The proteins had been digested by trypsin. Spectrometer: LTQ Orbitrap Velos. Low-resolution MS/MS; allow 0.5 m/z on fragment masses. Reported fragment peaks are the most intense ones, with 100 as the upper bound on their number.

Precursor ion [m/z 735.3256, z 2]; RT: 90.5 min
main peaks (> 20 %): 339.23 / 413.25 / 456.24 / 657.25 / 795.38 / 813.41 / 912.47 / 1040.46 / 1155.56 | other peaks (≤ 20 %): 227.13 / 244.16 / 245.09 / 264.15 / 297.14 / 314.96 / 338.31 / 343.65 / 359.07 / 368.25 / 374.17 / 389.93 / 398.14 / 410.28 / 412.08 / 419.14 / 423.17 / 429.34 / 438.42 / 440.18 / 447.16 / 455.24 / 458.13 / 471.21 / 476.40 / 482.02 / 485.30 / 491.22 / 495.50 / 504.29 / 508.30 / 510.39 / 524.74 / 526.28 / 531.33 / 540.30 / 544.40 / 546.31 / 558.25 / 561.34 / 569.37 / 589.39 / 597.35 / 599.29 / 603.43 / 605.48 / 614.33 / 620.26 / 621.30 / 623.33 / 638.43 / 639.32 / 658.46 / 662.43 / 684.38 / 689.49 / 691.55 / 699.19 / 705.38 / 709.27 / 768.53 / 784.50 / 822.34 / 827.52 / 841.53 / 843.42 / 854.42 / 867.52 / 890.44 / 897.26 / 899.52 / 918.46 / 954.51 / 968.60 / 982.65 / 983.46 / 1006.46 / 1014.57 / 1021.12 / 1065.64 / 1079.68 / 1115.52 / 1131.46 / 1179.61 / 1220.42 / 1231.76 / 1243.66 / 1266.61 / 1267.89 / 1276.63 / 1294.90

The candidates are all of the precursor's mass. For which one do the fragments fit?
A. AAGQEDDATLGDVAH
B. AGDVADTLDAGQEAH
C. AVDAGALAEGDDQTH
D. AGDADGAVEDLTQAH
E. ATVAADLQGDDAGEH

Answer: D

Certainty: 90%
Ion assignments: 227.13 = y2, 244.16 = b3, 297.14 = b4-H2O, 412.08 = b5-H2O, 456.24 = y4, 540.30 = b7-H2O, 558.25 = b7, 569.37 = y5, 639.32 = b8-H2O, 657.25 = b8, 684.38 = y6, 795.38 = y7-H2O, 813.41 = y7, 912.47 = y8, 983.46 = y9, 1014.57 = b11, 1040.46 = y10, 1115.52 = b12, 1155.56 = y11, 1243.66 = b13